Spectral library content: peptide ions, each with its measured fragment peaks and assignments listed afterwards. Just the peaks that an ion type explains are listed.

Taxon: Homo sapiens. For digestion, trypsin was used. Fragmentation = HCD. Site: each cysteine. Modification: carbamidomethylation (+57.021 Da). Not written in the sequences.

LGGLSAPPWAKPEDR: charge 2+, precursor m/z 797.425
• 1253.618[19.0] y11
• 1166.582[9.3] y10
• 1095.560[100.0] y9
• 998.496[20.8] y8
• 715.364[7.4] y6
• 644.331[7.5] y5
• 583.803[5.9] y10^2
• 580.323[7.1] internal PPWAK
• 548.283[78.3] y9^2
• 516.244[32.4] y4
• 499.754[20.8] y8^2
• 381.192[5.0] internal PPW
• 341.213[5.7] b4
• 313.224[7.2] a4
• 290.145[4.5] y2
• 228.134[21.1] b3
• 175.120[13.4] y1
How sure: 99%